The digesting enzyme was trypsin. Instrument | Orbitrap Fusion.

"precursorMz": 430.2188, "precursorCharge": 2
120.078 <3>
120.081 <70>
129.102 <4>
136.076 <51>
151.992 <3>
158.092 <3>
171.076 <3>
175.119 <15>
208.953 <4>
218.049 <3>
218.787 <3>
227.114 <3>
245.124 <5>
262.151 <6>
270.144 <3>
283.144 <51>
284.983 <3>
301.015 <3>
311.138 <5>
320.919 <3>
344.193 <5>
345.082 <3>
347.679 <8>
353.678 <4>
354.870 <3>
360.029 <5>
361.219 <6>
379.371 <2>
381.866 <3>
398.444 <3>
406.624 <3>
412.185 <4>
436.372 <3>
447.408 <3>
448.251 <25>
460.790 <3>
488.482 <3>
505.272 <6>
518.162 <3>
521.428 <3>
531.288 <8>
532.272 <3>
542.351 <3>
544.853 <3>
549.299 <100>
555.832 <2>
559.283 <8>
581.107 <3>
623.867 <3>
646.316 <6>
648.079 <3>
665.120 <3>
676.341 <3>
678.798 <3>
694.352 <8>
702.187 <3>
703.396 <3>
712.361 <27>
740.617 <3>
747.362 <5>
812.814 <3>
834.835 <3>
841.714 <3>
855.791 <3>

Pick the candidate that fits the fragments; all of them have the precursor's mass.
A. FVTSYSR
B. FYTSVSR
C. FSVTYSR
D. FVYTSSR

B fits best. Matched b and y fragment ions: 3 for A, 8 for B, 3 for C and 3 for D.

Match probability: 99%
Matched peaks: 549.299 y_5, 120.081 imm. F, 283.144 a_2, 136.076 imm. Y, 712.361 y_6, 448.251 y_4, 175.119 y_1, 531.288 y_5-H2O, 347.679 y_6-H2O^2+, 694.352 y_6-H2O, 361.219 y_3, 262.151 y_2, 311.138 b_2, 344.193 y_3-NH3, 245.124 y_2-NH3, 412.185 b_3, 158.092 y_1-NH3, 532.272 y_5-NH3